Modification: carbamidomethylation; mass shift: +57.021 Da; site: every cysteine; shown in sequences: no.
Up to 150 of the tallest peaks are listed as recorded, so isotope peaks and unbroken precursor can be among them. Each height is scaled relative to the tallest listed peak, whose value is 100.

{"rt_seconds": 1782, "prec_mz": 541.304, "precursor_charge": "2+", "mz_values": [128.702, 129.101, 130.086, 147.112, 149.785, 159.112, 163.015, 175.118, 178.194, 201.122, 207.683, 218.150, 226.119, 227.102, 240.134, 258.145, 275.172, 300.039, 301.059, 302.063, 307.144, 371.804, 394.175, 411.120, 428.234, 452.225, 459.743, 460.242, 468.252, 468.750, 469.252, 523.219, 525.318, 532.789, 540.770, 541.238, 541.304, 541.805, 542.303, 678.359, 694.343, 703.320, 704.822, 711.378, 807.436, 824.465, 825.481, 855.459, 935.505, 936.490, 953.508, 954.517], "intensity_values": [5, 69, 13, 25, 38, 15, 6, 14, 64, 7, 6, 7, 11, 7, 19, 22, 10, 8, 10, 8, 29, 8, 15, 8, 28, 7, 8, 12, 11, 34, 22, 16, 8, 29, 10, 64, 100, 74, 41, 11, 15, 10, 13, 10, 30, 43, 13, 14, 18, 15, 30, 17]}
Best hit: KEAVEHLQK - high
Calculated mass: 1080.5928 Da | From protein: Apolipoprotein A-IV (APOA4, P06727) | Precursor neutral mass: 1080.593 Da | Cleavage: one end was not made by the enzyme
Fragment assignments:
y1-H2O	129.101
y1-NH3	130.086
y1	147.112
b2-H2O	240.134
b2	258.145
y2	275.172
b8-NH3++	459.743
b8++	468.252
y8-NH3++	468.750
y8-NH3++ isotope	469.252
y4	525.318
p-NH3++	532.789
p++	541.304
p++ isotope	541.805
p++ 2nd isotope	542.303
b6	694.343
b7	807.436
y7	824.465
b8	935.505
y8-NH3	936.490
y8	953.508
y8 isotope	954.517

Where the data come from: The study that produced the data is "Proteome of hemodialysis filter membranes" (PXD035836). The biological source of the sample is Homo sapiens. Conditions of this sample: material: hemodialysis membrane eluate; clinical group: end stage renal disease; treatment: hemodialysis; extract: chaotropic buffer elution; method: Orbitrap Fusion Lumos. Peptides were produced with trypsin as the protease. Fragment ions were generated by HCD.